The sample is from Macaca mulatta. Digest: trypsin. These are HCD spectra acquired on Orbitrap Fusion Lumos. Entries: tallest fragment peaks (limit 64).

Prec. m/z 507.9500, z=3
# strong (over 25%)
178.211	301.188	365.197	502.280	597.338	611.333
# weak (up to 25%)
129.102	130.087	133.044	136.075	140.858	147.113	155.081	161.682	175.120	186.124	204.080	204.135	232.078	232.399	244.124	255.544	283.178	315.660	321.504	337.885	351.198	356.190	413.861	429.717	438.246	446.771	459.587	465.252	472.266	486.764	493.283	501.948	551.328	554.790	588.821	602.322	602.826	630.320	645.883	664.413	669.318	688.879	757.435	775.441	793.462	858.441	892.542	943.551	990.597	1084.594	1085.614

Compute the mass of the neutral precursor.
Subtract 1.00728 from the m/z and multiply the result by 3: 1520.828 Da.

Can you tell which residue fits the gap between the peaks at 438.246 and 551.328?
That is a gap of 113.082, so it matches leucine or isoleucine (L/I) (residue mass 113.084).

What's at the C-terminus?
Lysine, written K.

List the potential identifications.
C[Carbamidomethyl]ANRKVEILHPGK
ID confidence: 99%
Other possibilities: nothing close

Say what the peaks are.
y1-H2O (129.102), y1-NH3 (130.087), a1 (133.044), y1 (147.113), PG internal (155.081), y2-H2O (186.124), a2 (204.080), y2 (204.135), b2 (232.078), y3-H2O (283.178), y3 (301.188), b5++ (315.660), b6-H2O++ (356.190), b6++ (365.197), b7++ (429.717), y4 (438.246), y8++ (446.771), p-H2O+++ (501.948), p-NH3+++ (502.280), y5 (551.328), b10-H2O++ (602.322), b10-NH3++ (602.826), b10++ (611.333), b5 (630.320), y11++ (645.883), y6 (664.413), y7-H2O (775.441), y7 (793.462), b7 (858.441), y8 (892.542), b9 (1084.594)

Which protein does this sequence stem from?
Complement component C6 (C6, F7HG52), residues 947 to 959 (shared; other genes: 1).